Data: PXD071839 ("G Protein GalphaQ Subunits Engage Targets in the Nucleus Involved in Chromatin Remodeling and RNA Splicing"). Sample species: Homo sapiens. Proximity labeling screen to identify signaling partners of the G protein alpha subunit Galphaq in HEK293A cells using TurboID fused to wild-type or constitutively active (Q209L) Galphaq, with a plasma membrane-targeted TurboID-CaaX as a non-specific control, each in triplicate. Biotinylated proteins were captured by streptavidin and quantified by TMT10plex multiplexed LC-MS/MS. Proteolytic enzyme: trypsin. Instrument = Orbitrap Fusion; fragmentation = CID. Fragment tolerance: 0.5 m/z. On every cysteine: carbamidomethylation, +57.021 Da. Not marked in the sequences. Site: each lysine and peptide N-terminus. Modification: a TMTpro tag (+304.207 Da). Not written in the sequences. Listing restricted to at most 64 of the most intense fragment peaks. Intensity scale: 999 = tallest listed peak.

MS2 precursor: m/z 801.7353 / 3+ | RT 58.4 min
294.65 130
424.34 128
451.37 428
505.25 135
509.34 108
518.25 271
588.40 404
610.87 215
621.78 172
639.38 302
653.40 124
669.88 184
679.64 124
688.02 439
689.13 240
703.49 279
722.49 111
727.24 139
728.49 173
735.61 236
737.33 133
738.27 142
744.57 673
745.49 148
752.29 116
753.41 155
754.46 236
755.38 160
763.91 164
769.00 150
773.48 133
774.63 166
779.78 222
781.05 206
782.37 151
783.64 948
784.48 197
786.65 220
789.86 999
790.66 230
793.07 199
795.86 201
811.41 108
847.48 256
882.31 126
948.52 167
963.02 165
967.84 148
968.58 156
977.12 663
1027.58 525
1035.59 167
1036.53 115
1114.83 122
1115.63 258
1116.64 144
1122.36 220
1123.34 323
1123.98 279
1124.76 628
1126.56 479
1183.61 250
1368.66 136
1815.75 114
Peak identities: y1 at 451.37 | y2 at 588.40 | y3 at 703.49 | y5 at 847.48 | y5^2 at 424.34 | y6 at 948.52 | y7 at 1035.59 | y7^2 at 518.25 | y9^2 at 610.87 | y10^2 at 639.38 | y12^2 at 753.41 | y17^2 at 963.02 | b4 at 653.40 | b5 at 754.46 | b6 at 811.41 | b8 at 1027.58 | b9 at 1126.56 | b10 at 1183.61 | b12 at 1368.66 | b13^2 at 728.49 | b17 at 1815.75 | b18^2 at 977.12 | y4-NH3 at 773.48 | y12-H2O^2 at 744.57 | precursor-H2O^3 at 795.86 | y7 isotope at 1036.53
Candidate peptides: {"SSSSTGSEVGGQSTGSN(deam)HK": "99%"}
Molecular formula: C84[13C]14H161N25[15N]4O40; Bonds covered: 14 of 18; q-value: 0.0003; Taxon: Homo sapiens; Measured neutral mass: 2402.184 Da; Residues the ladder does not order: S1-S2, G11-Q12, G15-S16